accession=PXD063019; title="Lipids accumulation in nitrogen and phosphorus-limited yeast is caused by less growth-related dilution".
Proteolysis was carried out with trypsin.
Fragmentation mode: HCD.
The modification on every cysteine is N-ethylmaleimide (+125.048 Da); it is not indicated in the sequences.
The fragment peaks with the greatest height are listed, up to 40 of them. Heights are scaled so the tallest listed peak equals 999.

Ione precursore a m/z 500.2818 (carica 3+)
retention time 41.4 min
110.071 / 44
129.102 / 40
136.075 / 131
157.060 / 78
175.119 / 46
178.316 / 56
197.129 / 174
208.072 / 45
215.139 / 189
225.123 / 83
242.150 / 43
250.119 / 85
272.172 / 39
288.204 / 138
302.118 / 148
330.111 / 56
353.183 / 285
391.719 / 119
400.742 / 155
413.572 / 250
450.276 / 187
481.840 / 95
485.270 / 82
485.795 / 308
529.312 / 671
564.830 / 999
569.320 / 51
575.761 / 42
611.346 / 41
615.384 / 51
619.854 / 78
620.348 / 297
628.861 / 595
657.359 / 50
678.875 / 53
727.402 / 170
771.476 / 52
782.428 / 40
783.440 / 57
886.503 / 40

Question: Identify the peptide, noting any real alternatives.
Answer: {"ELQASAVSVSVPRR": "99%"}

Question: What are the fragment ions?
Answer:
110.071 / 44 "?"
129.102 / 40 "?"
136.075 / 131 "?"
157.060 / 78 "?"
175.119 / 46 "y1"
178.316 / 56 "?"
197.129 / 174 "internal VP"
208.072 / 45 "?"
215.139 / 189 "a2"
225.123 / 83 "b2-18"
242.150 / 43 "internal LQ"
250.119 / 85 "?"
272.172 / 39 "?"
288.204 / 138 "?"
302.118 / 148 "?"
330.111 / 56 "?"
353.183 / 285 "b3-18"
391.719 / 119 "?"
400.742 / 155 "y7^2+"
413.572 / 250 "?"
450.276 / 187 "y8^2+"
481.840 / 95 "?"
485.270 / 82 "?"
485.795 / 308 "y9^2+"
529.312 / 671 "y10^2+"
564.830 / 999 "y11^2+"
569.320 / 51 "?"
575.761 / 42 "?"
611.346 / 41 "?"
615.384 / 51 "?"
619.854 / 78 "y12-18^2+"
620.348 / 297 "y12-17^2+"
628.861 / 595 "y12^2+"
657.359 / 50 "?"
678.875 / 53 "?"
727.402 / 170 "?"
771.476 / 52 "?"
782.428 / 40 "?"
783.440 / 57 "?"
886.503 / 40 "?"